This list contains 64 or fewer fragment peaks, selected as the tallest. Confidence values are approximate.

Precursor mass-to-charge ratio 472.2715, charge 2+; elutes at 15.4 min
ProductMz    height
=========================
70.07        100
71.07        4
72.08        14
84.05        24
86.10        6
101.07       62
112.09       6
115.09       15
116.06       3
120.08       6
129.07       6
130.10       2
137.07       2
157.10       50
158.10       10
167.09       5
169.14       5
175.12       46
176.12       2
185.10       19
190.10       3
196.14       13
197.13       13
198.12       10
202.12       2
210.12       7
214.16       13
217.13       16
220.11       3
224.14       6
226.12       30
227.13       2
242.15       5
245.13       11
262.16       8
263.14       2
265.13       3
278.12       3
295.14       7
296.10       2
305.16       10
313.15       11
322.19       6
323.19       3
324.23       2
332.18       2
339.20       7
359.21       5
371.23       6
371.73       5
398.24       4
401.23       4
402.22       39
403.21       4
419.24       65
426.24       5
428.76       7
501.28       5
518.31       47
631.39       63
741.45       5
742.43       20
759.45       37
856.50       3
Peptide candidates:
- SPQIVPFR	99%
Calculated monoisotopic mass: 942.5287 Da
Error: -0.3 ppm
Intensity explained: 85%
Bonds covered: 7 of 7
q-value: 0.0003
Protein: L-2-hydroxyglutarate dehydrogenase, mitochondrial (410999, A0A7M7GZX1)
Residues whose order the peaks leave open: none
Labelled peaks: 70.07 = immonium P, 72.08 = immonium V, 84.05 = immonium Q-17, 86.10 = immonium L/I, 101.07 = immonium Q, 112.09 = immonium R-17, 120.08 = immonium F, 157.10 = a2, 158.10 = y1-17, 169.14 = internal-VP-28, 175.12 = y1, 176.12 = y1 isotope, 197.13 = internal-VP, 198.12 = internal-PQ-28, 214.16 = internal-QI-28, 217.13 = internal-PF-28, 226.12 = internal-PQ, 242.15 = internal-QI, 245.13 = internal-PF, 295.14 = b3-18, 305.16 = y2-17, 313.15 = b3, 322.19 = y2, 323.19 = y2 isotope, 339.20 = internal-PQI, 398.24 = a4, 401.23 = y3-18, 402.22 = y3-17, 419.24 = y3, 426.24 = b4, 428.76 = y7^2, 501.28 = y4-17, 518.31 = y4, 631.39 = y5, 742.43 = y6-17, 759.45 = y6, 856.50 = y7

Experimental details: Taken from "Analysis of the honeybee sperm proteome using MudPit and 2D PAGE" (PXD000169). The sample was prepared from Apis mellifera. Semen from mature males pooled, sperm pelleted by repeated centrifugation in Hayes solution; trypsin digestion; MudPIT: strong cation exchange then C18 reverse-phase HPLC on Agilent QTOF; 2D PAGE spots on C18 with Agilent ion trap. Recorded for this sample: material: sperm; time: adult male, 2-3 weeks after emergence; method: MudPIT, strong cation exchange then C18, Agilent QTOF. Proteins were proteolysed with trypsin.